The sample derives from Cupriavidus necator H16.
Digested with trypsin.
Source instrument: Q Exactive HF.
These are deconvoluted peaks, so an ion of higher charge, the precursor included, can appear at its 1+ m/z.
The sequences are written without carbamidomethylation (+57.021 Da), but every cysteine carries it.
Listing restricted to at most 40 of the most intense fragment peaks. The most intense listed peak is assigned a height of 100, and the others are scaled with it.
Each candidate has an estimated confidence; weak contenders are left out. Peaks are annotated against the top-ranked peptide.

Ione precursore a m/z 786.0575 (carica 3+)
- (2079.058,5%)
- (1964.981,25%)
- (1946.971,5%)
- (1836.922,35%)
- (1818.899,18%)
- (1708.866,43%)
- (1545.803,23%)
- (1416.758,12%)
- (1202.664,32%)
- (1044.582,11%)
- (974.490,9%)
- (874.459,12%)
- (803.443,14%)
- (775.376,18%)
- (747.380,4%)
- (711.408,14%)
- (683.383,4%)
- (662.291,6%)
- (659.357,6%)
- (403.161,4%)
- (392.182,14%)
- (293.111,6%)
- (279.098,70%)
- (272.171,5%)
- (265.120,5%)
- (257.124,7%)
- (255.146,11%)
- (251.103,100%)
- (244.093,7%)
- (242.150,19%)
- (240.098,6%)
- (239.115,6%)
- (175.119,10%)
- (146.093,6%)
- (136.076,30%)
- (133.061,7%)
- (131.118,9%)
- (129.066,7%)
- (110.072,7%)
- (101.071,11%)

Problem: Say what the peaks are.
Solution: 101.071 imm. Q | 129.066 internal GA | 136.076 imm. Y | 175.119 y1 | 242.150 internal LQ | 251.103 a2 | 255.146 y2-17 | 257.124 internal QQ | 265.120 internal YE-28 | 272.171 y2 | 279.098 b2 | 293.111 internal YE | 392.182 b3 | 711.408 y7 | 974.490 y17-17^2+ | 1202.664 y11 | 1416.758 y13 | 1545.803 y14 | 1708.866 y15 | 1818.899 y16-18 | 1836.922 y16 | 1946.971 y17-18 | 1964.981 y17

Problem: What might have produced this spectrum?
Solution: {"DYLQQYEVDYATRPTLGAPR": "99%"}

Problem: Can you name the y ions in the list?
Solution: y1, y2, y7, y11, y13, y14, y15, y16 and y17.

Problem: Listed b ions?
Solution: b2 and b3.